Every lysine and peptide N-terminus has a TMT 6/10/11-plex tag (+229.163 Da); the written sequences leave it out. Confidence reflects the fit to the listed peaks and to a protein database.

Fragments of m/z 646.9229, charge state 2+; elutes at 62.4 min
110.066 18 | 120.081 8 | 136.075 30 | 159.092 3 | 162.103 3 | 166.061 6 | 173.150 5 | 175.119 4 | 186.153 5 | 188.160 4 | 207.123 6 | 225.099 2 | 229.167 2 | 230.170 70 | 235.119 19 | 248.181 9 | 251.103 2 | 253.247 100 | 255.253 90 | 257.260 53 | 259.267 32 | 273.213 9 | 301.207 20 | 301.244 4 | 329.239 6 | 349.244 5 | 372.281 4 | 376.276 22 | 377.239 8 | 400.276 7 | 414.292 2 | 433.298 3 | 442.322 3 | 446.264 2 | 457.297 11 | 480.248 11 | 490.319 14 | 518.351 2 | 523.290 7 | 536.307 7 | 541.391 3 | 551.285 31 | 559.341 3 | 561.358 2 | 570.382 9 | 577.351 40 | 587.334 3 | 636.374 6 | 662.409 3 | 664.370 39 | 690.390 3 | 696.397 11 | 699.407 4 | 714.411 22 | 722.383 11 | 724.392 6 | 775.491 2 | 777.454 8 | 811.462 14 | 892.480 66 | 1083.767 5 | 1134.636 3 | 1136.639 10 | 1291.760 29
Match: ALFTLAAK [high, 90%]
Precursor error: +3.3 ppm; Backbone bonds with an ion: 6 of 7; Neutral mass: 1291.831 Da; Order taken from the database: none
Interpreted peaks:
110.066 18 (?) | 120.081 8 (imm(F)) | 136.075 30 (?) | 159.092 3 (?) | 162.103 3 (?) | 166.061 6 (?) | 173.150 5 (?) | 175.119 4 (?) | 186.153 5 (?) | 188.160 4 (?) | 207.123 6 (?) | 225.099 2 (?) | 229.167 2 (?) | 230.170 70 (intact tag) | 235.119 19 (?) | 248.181 9 (?) | 251.103 2 (?) | 253.247 100 (?) | 255.253 90 (?) | 257.260 53 (?) | 259.267 32 (?) | 273.213 9 (a1) | 301.207 20 (b1) | 301.244 4 (?) | 329.239 6 (?) | 349.244 5 (?) | 372.281 4 (?) | 376.276 22 (y1) | 377.239 8 (?) | 400.276 7 (?) | 414.292 2 (b2) | 433.298 3 (?) | 442.322 3 (?) | 446.264 2 (?) | 457.297 11 (?) | 480.248 11 (?) | 490.319 14 (?) | 518.351 2 (y3) | 523.290 7 (?) | 536.307 7 (?) | 541.391 3 (?) | 551.285 31 (?) | 559.341 3 (?) | 561.358 2 (b3) | 570.382 9 (?) | 577.351 40 (?) | 587.334 3 (?) | 636.374 6 (?) | 662.409 3 (b4) | 664.370 39 (?) | 690.390 3 (?) | 696.397 11 (?) | 699.407 4 (?) | 714.411 22 (?) | 722.383 11 (?) | 724.392 6 (?) | 775.491 2 (b5) | 777.454 8 (?) | 811.462 14 (?) | 892.480 66 (?) | 1083.767 5 (?) | 1134.636 3 (?) | 1136.639 10 (?) | 1291.760 29 (?)

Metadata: This sample is of Lathyrus oleraceus subsp. oleraceus origin. Yellow pea seeds were treated with radio frequency processing and the protein isolate was analysed by TMT-labelled global proteomics. Runs are fractions of two TMT plexes; the mixed conditions are labelled within each run. Experimental condition: material: seed protein isolate. The protease here was trypsin. Source instrument: Q Exactive.